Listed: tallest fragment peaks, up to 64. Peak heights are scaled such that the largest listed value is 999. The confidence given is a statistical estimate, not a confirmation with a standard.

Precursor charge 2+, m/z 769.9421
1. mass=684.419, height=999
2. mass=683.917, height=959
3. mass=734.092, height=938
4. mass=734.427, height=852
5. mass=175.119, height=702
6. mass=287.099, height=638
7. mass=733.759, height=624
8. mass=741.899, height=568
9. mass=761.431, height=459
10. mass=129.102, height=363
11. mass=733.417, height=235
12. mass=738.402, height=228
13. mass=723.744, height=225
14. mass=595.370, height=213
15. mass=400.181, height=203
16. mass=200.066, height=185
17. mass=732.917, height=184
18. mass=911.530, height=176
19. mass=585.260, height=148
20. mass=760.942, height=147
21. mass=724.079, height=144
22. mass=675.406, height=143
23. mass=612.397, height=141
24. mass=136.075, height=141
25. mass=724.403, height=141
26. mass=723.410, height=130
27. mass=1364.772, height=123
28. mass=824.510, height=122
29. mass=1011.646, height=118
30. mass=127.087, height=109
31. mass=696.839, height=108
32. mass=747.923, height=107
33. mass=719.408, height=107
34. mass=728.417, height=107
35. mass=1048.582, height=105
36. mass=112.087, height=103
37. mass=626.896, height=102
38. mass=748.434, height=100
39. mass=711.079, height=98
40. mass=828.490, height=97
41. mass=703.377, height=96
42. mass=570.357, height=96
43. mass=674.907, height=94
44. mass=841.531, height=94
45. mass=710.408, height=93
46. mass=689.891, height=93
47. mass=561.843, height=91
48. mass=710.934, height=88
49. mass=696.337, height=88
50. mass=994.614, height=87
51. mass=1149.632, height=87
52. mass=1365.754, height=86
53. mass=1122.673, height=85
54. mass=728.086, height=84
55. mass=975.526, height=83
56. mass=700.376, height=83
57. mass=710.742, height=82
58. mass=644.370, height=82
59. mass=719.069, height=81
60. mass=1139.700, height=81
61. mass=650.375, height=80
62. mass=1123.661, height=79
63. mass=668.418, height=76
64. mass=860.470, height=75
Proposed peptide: [Carbamidomethyl]-DNIQGITKPAIRR (prob. 75%); alternatively D[Carbamidomethyl]NIQGITKPAIRR (prob. 15%)
Taxon: Homo sapiens; Measured neutral mass: 1537.870 Da
Peak identities, taking the likeliest candidate:
684.419,y12^2 iso1
683.917,y12^2
175.119,y1
287.099,b2
761.431,precursor-NH3^2
595.370,y5-NH3
400.181,b3
585.260,b5
760.942,precursor-H2O^2
675.406,y12-NH3^2
612.397,y5
1364.772,b12
824.510,y7-NH3
1011.646,y9
112.087,imm(R-NH3)
626.896,y11^2
570.357,y10^2
674.907,y12-H2O^2
841.531,y7
561.843,y10-NH3^2
994.614,y9-NH3
1122.673,y10-NH3
1139.700,y10

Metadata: Derived from Homo sapiens. Digested with trypsin. The spectra come from Q Exactive HF, and fragmentation was by HCD.